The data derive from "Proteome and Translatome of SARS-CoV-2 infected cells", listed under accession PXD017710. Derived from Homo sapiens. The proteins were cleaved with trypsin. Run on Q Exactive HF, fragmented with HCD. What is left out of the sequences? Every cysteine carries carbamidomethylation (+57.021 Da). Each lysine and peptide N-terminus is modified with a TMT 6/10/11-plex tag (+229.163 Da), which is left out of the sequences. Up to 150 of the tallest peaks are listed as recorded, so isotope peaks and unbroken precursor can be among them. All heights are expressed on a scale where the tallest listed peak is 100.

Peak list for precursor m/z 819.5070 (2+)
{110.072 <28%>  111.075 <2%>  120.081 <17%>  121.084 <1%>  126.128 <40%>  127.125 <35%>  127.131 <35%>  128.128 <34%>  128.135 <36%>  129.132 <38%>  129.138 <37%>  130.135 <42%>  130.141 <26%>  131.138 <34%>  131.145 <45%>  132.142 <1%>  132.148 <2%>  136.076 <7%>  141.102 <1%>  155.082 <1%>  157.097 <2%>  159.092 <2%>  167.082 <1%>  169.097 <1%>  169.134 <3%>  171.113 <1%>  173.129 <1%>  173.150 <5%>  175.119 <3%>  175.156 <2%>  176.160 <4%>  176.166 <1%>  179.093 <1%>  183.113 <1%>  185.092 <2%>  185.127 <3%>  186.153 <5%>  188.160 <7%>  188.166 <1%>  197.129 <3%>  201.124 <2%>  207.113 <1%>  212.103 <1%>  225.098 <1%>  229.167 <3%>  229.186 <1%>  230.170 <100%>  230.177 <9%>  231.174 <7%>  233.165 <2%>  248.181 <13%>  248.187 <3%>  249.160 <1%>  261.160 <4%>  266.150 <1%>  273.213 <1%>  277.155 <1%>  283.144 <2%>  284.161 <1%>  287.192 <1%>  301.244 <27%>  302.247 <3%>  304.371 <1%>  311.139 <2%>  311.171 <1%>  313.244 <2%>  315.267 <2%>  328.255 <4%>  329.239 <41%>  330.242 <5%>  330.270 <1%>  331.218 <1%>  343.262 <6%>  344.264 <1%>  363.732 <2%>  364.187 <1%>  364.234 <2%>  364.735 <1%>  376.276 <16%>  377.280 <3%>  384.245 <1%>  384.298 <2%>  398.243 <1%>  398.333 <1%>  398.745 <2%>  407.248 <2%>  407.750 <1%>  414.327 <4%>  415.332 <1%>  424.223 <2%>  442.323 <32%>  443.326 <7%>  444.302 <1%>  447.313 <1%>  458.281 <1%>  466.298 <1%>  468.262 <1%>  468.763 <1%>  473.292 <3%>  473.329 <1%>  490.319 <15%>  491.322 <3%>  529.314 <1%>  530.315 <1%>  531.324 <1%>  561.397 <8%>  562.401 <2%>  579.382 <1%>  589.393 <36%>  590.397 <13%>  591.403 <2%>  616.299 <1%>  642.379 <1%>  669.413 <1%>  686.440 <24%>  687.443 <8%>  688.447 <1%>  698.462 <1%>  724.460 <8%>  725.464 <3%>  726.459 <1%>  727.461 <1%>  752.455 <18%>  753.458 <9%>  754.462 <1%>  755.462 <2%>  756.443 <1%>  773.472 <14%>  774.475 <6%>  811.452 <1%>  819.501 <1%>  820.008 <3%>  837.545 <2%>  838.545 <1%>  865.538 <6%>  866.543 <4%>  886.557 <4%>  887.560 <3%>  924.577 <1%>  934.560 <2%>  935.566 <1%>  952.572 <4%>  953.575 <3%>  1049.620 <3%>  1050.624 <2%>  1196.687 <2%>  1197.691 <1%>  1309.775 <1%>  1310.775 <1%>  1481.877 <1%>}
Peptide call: VLFYISPVNK (prob. 0.99)
Modifications: only the fixed ones
Chemical formula: C74[13C]8H130N14[15N]2O18
Share of listed intensity explained: 85%
Bonds covered: 9 of 9
Protein: Late secretory pathway protein AVL9 homolog (AVL9, Q8NBF6)
Protein positions: 204-213
Neutral mass: 1636.999 Da
Peak labels: 120.081 [immonium F], 121.084 [immonium F isotope], 126.128 [reporter ion], 127.125 [reporter ion], 127.131 [reporter ion], 128.128 [reporter ion], 128.135 [reporter ion], 129.132 [reporter ion], 129.138 [reporter ion], 130.135 [reporter ion], 130.141 [reporter ion], 131.138 [reporter ion], 131.145 [reporter ion], 132.142 [reporter ion isotope], 132.148 [reporter ion isotope], 136.076 [immonium Y], 157.097 [int SP-CO], 167.082 [int SP-H2O], 169.134 [int PV-CO], 173.129 [int IS-CO], 183.113 [int IS-H2O], 185.092 [int SP], 197.129 [int PV], 201.124 [int IS], 230.170 [tag ion], 231.174 [tag ion isotope], 233.165 [int LF-CO], 249.160 [int YI-CO], 261.160 [int LF], 266.150 [int SPV-H2O], 277.155 [int YI], 283.144 [int FY-CO], 284.161 [int SPV], 301.244 [a1], 302.247 [a1 isotope], 311.139 [int FY], 311.171 [int PVN], 329.239 [b1], 330.242 [b1 isotope], 364.187 [int YIS], 376.276 [y1], 377.280 [y1 isotope], 414.327 [a2], 415.332 [a2 isotope], 424.223 [int LFY], 442.323 [b2], 443.326 [b2 isotope], 473.292 [y2-NH3], 490.319 [y2], 491.322 [y2 isotope], 561.397 [a3], 562.401 [a3 isotope], 589.393 [b3], 590.397 [b3 isotope], 591.403 [b3 2nd isotope], 669.413 [y4-NH3], 686.440 [y4], 687.443 [y4 isotope], 688.447 [y4 2nd isotope], 724.460 [a4], 725.464 [a4 isotope], 752.455 [b4], 753.458 [b4 isotope], 754.462 [b4 2nd isotope], 755.462 [y5-H2O], 756.443 [y5-NH3], 773.472 [y5], 774.475 [y5 isotope], 819.501 [precursor++], 837.545 [a5], 838.545 [a5 isotope], 865.538 [b5], 866.543 [b5 isotope], 886.557 [y6], 887.560 [y6 isotope], 924.577 [a6], 934.560 [b6-H2O], 935.566 [b6-H2O isotope], 952.572 [b6], 953.575 [b6 isotope], 1049.620 [b7], 1050.624 [b7 isotope], 1196.687 [y8], 1197.691 [y8 isotope], 1309.775 [y9], 1310.775 [y9 isotope]